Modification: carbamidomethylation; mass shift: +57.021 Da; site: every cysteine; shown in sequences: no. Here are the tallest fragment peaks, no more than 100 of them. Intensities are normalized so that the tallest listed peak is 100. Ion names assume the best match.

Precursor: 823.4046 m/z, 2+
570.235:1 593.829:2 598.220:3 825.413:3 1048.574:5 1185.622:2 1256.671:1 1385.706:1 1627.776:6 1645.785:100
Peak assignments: 1048.574 [y9] | 1185.622 [y10 +H] | 1256.671 [y11 +A] | 1385.706 [y12 +E] | 598.220 [b5] | 1645.785 [parent]
Proposed sequence: EMEAHPIFNTSITR
How sure: probable, 90%
Modified residues: none
Formula: C71H112N20O23S
Calculated mass: 1644.7930 Da
Intensity explained: 90%
Protein: Vacuolar protein sorting-associated protein (PDIGIT_LOCUS3501, A0A9W4U7I2)
Taxon: Periconia digitata
Neutral mass: 1644.795 Da

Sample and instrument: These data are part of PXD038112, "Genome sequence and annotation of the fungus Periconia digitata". Biological source: Periconia digitata. Sample conditions: strain: Y3 (CNCM I-4278); material: mycelium. The proteins were cleaved with trypsin. The measurements were made on timsTOF Pro.